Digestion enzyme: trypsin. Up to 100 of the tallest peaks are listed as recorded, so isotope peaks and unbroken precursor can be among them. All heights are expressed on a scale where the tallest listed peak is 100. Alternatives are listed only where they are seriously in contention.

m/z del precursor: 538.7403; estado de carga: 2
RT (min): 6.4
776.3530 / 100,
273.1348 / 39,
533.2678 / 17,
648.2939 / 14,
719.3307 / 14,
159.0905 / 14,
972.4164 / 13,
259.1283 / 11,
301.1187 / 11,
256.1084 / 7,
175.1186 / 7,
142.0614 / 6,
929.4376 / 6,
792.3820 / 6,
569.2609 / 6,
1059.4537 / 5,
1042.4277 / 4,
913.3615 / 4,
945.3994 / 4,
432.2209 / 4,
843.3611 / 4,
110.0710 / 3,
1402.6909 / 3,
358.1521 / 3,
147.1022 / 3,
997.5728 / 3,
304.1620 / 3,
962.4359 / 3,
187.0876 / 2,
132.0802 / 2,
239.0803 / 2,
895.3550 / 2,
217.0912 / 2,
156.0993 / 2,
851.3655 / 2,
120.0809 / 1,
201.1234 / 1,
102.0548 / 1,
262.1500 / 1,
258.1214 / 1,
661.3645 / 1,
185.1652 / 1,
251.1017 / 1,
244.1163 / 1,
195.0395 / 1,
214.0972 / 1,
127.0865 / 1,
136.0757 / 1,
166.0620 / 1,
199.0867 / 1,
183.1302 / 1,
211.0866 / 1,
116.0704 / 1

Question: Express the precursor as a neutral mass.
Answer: Mass (neutral) 1075.466 Da, computed as (m/z − 1.00728) × 2.

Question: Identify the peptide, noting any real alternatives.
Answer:
- NWGADTQER | confident

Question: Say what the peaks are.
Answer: imm E at 102.0548, imm W at 159.0905, y1+ at 175.1186, a2+ at 273.1348, y2+ at 304.1620, b3+ at 358.1521, y3+ at 432.2209, y4+ at 533.2678, y5+ at 648.2939, y6+ at 719.3307, y7+ at 776.3530, y8-NH3+ at 945.3994, y8+ at 962.4359

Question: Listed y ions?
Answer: y1, y2, y3, y4, y5, y6, y7 and y8.